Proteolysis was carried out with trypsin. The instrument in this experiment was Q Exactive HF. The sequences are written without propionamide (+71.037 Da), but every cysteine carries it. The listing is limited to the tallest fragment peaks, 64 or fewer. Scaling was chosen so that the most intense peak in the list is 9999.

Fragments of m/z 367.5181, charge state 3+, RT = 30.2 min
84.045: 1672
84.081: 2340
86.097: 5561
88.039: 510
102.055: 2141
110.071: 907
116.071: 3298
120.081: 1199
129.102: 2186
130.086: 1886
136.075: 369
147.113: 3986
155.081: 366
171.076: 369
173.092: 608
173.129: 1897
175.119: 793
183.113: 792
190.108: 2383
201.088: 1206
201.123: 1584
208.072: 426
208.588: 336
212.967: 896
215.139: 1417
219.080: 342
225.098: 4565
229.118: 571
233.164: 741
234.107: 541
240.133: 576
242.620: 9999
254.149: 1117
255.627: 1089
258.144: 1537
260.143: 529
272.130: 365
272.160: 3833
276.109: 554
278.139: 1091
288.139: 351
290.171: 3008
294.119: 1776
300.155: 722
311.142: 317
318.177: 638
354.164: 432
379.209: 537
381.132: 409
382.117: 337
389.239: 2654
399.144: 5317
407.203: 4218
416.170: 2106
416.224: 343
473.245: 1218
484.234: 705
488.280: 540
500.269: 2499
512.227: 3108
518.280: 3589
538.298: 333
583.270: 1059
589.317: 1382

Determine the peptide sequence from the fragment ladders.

For the precursor at m/z 367.5181 in charge state 3+, the neutral mass is 1099.532 Da.

The y series goes from the C-terminus, and its starting value is water plus a proton (19.018):
y1 147.113: +128.095 = K
y2 290.171: +143.058 = E(+14.02)
y3 389.239: +99.068 = V
y4 518.280: +129.041 = E
y5 589.317: +71.037 = A
MH+ minus the last y ion: 511.22 = unidentified residues

b-ion series, N-terminus onward, starting at 1.007 (a proton):
b2 225.098: +224.091 = a gap that could be H + S
b3 399.144: +174.046 = C(+71.04)
b4 512.227: +113.083 = L/I
b5 583.270: +71.043 = A

That gives [gap 224.091]CLAEVE[Methyl]K; these steps do not settle the rest. L stands for leucine or isoleucine, which have the same mass.

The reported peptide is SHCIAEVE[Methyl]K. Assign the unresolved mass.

SH accounts for the 224.091 gap (calc. 224.091).
Whole peptide: calculated 1099.533 Da, measured 1099.532.

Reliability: 90%
Ions assigned:
Imm-L/I: 86.097
b3: 399.144
b2: 225.098
y1: 147.113
y2-H2O: 272.160
y4: 518.280
b4: 512.227
y2: 290.171
y3: 389.239
y4-H2O: 500.269
Imm-K-NH3: 84.081
y1-H2O: 129.102
Imm-E: 102.055
y1-NH3: 130.086
Imm-E-H2O: 84.045
internal EV-CO: 201.123
y5: 589.317
internal AE: 201.088
b5: 583.270
Imm-H: 110.071
internal AEV: 300.155
a4: 484.234
internal AE-CO: 173.092
internal EV: 229.118
internal CI-CO: 260.143
b3-H2O: 381.132
internal CI: 288.139